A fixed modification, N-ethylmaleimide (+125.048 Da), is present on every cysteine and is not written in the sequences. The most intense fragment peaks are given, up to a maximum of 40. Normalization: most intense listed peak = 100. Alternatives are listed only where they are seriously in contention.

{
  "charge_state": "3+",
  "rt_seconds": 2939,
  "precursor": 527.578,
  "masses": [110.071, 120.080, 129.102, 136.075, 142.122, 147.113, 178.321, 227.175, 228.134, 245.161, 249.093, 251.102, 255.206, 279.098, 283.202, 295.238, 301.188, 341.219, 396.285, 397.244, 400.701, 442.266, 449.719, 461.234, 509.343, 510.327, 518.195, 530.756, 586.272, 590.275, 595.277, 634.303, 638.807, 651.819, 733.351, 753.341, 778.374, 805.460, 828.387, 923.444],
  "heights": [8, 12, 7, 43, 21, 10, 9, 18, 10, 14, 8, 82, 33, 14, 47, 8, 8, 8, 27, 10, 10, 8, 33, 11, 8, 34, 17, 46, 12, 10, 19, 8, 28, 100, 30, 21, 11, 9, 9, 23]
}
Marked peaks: immonium H (110.071), y1-H2O (129.102), immonium Y (136.075), y1 (147.113), a2 (251.102), b2 (279.098), y4 (461.234), y9++ (530.756), y10-H2O++ (586.272), y5 (590.275), y10++ (595.277), y11++ (651.819), y12++ (733.351), y6 (753.341), b7 (828.387), y8 (923.444)
Proposed sequence: N(+0.98)YLEHGLYEQADK, 99%
Chemical formula: C70H101N17O25
Bond coverage: 9 of 12
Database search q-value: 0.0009
Residues whose order the peaks leave open: G6-L7, Q10-D12

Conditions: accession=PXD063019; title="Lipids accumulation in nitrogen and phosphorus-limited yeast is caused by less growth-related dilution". The study's record names Yarrowia lipolytica and Rhodotorula toruloides. The sample: strain: IFO0880; material: cells; method: label-free data-dependent acquisition, Orbitrap Fusion Lumos. Enzyme: trypsin. Spectra were acquired by HCD fragmentation.